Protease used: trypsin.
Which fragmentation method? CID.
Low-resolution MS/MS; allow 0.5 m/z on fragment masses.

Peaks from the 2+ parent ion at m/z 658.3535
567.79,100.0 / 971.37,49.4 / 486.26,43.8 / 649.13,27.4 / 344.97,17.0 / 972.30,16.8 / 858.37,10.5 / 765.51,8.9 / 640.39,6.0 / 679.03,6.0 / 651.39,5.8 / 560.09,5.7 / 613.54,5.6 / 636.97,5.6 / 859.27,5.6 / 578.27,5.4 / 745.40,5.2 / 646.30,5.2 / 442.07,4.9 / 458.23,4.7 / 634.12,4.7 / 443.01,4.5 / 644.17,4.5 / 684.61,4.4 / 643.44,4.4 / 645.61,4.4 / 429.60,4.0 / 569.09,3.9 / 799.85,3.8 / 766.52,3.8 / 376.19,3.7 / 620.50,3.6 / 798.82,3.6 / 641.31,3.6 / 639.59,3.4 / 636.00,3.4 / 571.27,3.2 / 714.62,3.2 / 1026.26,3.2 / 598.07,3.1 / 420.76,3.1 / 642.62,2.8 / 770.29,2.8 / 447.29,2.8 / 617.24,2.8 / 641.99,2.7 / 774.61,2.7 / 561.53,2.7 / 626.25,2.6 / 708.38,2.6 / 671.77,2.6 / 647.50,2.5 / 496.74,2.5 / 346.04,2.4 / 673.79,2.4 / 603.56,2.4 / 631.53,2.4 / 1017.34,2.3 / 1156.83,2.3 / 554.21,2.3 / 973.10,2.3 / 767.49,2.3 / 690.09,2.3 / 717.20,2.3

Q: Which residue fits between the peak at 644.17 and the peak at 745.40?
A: The two peaks differ by 101.23; this matches threonine (T), residue mass 101.05.

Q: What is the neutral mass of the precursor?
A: The calculation (m/z − 1.00728) × 2 returns 1314.692 Da.

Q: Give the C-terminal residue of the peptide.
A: Tyrosine (Y)

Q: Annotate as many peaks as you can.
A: 344.97 [y(2)], 571.27 [y(4)], 644.17 [b(4)], 745.40 [b(5)], 971.37 [b(7)], 626.25 [b(4)-H2O], 858.37 [y(7) or b(6)], 649.13 [precursor-H2O(2+)], 972.30 [b(7) M+1]

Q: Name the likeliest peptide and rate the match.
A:
1. [+229.1629]-EVGETLLYY - high

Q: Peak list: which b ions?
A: b4, b5 and b7.

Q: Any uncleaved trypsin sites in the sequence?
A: No missed sites.

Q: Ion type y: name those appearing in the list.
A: y2 and y4.

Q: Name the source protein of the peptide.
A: NADPH--cytochrome P450 reductase (POR, P16435), residues 556 to 564.